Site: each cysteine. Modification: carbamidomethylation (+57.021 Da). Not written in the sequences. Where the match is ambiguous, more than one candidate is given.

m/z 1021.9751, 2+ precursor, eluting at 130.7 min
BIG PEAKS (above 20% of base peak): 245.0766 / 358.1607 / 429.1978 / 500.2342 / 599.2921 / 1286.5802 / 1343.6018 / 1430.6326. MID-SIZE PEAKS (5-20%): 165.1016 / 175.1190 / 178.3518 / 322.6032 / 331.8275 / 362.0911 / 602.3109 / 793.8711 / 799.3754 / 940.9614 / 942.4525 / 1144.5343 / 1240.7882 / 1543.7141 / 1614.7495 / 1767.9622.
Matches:
1. DELAAISGPNEFAEFYNR, probability 99%
Elemental formula: C91H131N23O31
Calculated monoisotopic mass: 2041.9381 Da
Mass error: -1.2 ppm
Bonds covered: 10 of 17
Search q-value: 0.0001
Protein match: Splicing factor 3a, subunit 3 (SF3A3, A0A671W3R5)
Organism: Sparus aurata
Order taken from the database: D1-E2, P9-F12, A13-E14, F15-N17
Interpreted peaks:
175.1190	y1
599.2921	y4
799.3754	y6
1286.5802	y10
1343.6018	y11
1430.6326	y12
1543.7141	y13
1614.7495	y14
245.0766	b2
358.1607	b3
429.1978	b4
500.2342	b5

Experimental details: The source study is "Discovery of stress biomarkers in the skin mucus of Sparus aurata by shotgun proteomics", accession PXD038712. Sample source (organism): Sparus aurata. Gilthead seabream were exposed to mild and more intense levels of different stressors (overcrowding, repeated net-handling, hypoxia) in triplicate tanks, with four fish per tank sampled. Skin mucus proteomes were profiled by shotgun proteomics to find minimally invasive stress biomarkers and stress-related pathway changes. Conditions of this sample: material: skin mucus; treatment: hypoxia. Proteolysis was carried out with trypsin. Instrument used: Q Exactive.